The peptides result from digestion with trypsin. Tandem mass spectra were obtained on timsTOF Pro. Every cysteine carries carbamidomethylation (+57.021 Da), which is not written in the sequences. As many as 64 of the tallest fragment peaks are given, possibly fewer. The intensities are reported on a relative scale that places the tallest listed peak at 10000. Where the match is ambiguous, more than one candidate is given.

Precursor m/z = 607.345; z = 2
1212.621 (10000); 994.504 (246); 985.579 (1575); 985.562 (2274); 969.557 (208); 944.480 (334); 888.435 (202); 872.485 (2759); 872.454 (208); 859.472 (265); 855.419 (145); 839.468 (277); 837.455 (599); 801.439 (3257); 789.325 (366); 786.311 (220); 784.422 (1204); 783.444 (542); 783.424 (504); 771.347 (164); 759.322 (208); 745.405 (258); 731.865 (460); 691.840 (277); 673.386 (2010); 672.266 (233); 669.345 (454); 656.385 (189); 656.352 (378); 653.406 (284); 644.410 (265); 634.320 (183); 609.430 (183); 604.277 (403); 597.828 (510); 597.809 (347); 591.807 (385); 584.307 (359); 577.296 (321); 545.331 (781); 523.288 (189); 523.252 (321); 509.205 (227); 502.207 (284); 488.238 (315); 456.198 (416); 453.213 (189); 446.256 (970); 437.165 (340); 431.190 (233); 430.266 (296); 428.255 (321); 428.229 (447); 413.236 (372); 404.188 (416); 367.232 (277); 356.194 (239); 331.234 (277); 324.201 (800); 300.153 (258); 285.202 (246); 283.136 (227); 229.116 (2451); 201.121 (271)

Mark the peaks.
331.234 = y3 +LAK | 446.256 = y4 +D | 545.331 = y5 +V | 673.386 = y6 +Q | 801.439 = y7 +Q | 872.485 = y8 +A | 985.562 = y9 +L | 229.116 = b2 +EV | 413.236 = b4 +LA | 669.345 = b6 +QQ | 428.255 = y4-H2O | 656.352 = y6-NH3 | 783.444 = y7-H2O | 784.422 = y7-NH3 | 428.229 = y8-NH3^2+ | 523.288 = b5-H2O | 201.121 = a2 | 300.153 = internal DLA

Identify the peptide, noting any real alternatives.
EVLAQQVDLAK (0.99)

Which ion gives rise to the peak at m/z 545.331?
m/z 545.331 is assigned as y5, that is, the last 5 residues (VDLAK), charge 1+.

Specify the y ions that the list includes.
y3, y4, y5, y6, y7, y8 and y9.